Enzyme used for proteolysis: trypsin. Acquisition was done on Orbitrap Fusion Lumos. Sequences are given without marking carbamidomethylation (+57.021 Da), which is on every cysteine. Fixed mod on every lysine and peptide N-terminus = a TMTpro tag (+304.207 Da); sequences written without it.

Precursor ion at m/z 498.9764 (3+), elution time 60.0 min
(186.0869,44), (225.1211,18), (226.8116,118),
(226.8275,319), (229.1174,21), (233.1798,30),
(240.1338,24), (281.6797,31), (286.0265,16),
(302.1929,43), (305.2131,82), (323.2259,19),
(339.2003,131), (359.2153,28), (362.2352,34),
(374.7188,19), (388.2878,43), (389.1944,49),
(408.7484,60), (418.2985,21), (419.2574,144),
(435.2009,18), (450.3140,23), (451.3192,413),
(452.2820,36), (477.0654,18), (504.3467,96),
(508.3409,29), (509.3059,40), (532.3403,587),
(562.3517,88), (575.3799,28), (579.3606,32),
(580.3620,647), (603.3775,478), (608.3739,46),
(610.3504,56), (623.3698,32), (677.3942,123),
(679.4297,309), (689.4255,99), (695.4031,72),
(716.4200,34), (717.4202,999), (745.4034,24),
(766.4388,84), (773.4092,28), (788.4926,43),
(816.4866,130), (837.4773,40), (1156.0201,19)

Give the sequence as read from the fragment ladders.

In neutral form, the 3+ precursor at m/z 498.9764 has a mass of 1493.907 Da.

y-ion ladder, read starting at the C-terminus, from H2O plus a proton (19.018):
y1 451.3192: +432.3014 = K(+304.21)
y2 580.3620: +129.0428 = E
y3 679.4297: +99.0677 = V
MH+ exceeds the last y ion by 815.48, corresponding to a stretch of undetermined residues

Stepping through the b ions from the N-terminus, beginning from a proton (1.007):
b1 362.2352: +361.2279 = G with the terminal +304.21
b2 419.2574: +57.0222 = G
b3 532.3403: +113.0829 = L/I
b4 603.3775: +71.0372 = A
b5 717.4202: +114.0427 = N
b6 816.4866: +99.0664 = V
From the last b ion to the whole peptide (MH+ - H2O): 660.42 = a stretch of undetermined residues

Spectrum assigned to GGLANVVEK (calc. 1493.906 Da). The masses do not tell L from I, so that choice is not read from the ladders.

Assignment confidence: firm
Matched peaks:
  717.4202 b5
  580.3620 y2
  532.3403 b3
  603.3775 b4
  451.3192 y1
  679.4297 y3
  419.2574 b2
  816.4866 b6
  689.4255 a5
  504.3467 a3
  562.3517 y2-18
  305.2131 cleaved tag
  186.0869 int(AN)
  788.4926 a6
  362.2352 b1
  281.6797 y2-18(2+)
  575.3799 a4
  229.1174 int(VE)